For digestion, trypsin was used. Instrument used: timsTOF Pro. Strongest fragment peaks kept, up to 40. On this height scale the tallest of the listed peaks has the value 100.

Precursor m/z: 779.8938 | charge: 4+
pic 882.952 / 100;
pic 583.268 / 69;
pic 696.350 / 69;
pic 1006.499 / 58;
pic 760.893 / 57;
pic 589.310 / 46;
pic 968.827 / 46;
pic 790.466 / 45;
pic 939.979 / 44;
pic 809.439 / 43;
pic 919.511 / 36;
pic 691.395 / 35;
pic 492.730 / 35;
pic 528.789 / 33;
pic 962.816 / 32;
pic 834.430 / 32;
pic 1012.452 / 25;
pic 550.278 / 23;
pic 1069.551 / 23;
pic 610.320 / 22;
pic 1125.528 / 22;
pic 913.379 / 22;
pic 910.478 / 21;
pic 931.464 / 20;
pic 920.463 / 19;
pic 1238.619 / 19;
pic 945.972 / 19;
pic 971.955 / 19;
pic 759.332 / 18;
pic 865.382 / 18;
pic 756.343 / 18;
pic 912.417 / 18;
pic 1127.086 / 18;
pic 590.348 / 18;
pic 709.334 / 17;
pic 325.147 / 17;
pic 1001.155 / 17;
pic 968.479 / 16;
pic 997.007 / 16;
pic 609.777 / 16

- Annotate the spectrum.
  [(590.348, "y6"), (691.395, "y7"), (790.466, "y8"), (919.511, "y9"), (528.789, "y10²⁺"), (610.320, "y11²⁺"), (760.893, "y14²⁺"), (834.430, "y15²⁺"), (882.952, "y16²⁺"), (939.979, "y17²⁺"), (968.479, "y25³⁺"), (1006.499, "y26³⁺"), (865.382, "b7"), (1012.452, "b8"), (1125.528, "b9"), (1238.619, "b10"), (931.464, "y17-NH3²⁺"), (325.147, "b3-NH3"), (709.334, "int PFGLMY")]

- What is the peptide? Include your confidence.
  VNQEQEHFLINPFGLMYHEVTGSSLVK
Match probability: 0.99

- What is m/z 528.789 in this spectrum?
  At m/z 528.789 the ion is y10²⁺, which denotes the last 10 residues (HEVTGSSLVK), charge 2+.

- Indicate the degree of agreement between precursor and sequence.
  Compared with the calculated m/z (779.8932), the error amounts to +0.8 ppm.

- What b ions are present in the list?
  b7, b8, b9 and b10.

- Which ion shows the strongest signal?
  The peak at m/z 882.952 comes from y16²⁺, that is, the last 16 residues (PFGLMYHEVTGSSLVK), charge 2+.